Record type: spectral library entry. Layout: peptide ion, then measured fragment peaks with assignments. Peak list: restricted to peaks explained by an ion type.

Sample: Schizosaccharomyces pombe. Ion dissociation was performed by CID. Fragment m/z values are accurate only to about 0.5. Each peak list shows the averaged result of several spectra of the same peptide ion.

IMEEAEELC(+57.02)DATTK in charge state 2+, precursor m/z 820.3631
[349.30,14] y3
[374.10,9] b3
[420.30,18] y4
[503.20,14] b4
[535.30,32] y5
[556.20,12] b5-H2O
[574.30,18] b5
[677.30,12] y6-H2O
[685.30,9] b6-H2O
[695.30,100] y6
[696.30,12] y6+i
[698.30,18] y12(2+)
[703.10,21] b6
[763.70,12] y13(2+)
[790.30,10] y7-H2O
[920.40,10] y8-NH3
[927.40,7] b8-H2O
[937.40,79] y8
[938.40,15] y8+i
[945.10,51] b8
[1048.40,8] y9-H2O
[1066.40,83] y9
[1067.30,16] y9+i
[1105.30,18] b9
[1137.50,49] y10
[1138.50,15] y10+i
[1266.40,24] y11
[1395.30,33] y12
[1396.40,13] y12+i
Posterior probability: 0.99

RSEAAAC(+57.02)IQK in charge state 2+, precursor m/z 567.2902
[257.20,11] y2-H2O
[258.20,22] y2-NH3 or b5(2+)
[275.30,11] y2
[373.10,14] b3
[388.30,11] y3
[444.20,10] b4
[515.20,27] b5
[548.30,68] y4
[558.00,100] parent-H2O(2+)
[586.30,39] b6
[587.30,16] b6+i
[619.30,9] y5
[746.30,78] b7
[747.30,21] b7+i
[761.40,21] y7
[859.40,97] b8
[860.50,26] b8+i
[977.40,11] y9
[987.50,96] b9
[988.40,43] b9+i
Posterior probability: 0.99

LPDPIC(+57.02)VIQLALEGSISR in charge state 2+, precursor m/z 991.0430
[326.30,8] b3
[462.40,9] y4
[508.40,8] a5
[519.30,64] y5
[520.40,13] y5+i
[536.40,10] b5
[630.30,8] y6-H2O
[648.30,47] y6
[649.40,15] y6+i
[696.40,14] b6
[761.40,66] y7
[762.50,15] y7+i
[767.40,9] a7
[795.40,20] b7
[796.50,10] b7+i
[828.60,21] y15(2+)
[832.50,100] y8
[833.50,29] y8+i
[908.40,13] b8
[909.50,9] b8+i
[934.70,23] y17(2+)
[945.50,63] y9
[946.50,30] y9+i
[1036.50,17] b9
[1037.50,8] b9+i
[1056.50,22] y10-NH3
[1057.60,11] y10-NH3+i
[1073.60,71] y10
[1074.60,32] y10+i
[1149.60,12] b10
[1186.60,90] y11
[1187.70,48] y11+i
[1220.60,17] b11
[1221.60,10] b11+i
[1285.60,37] y12
[1333.70,10] b12
[1445.70,74] y13
[1446.70,41] y13+i
[1462.70,13] b13
[1463.70,8] b13+i
[1655.80,48] y15
[1656.90,33] y15+i
[1770.90,17] y16
[1771.90,15] y16+i
Posterior probability: 0.99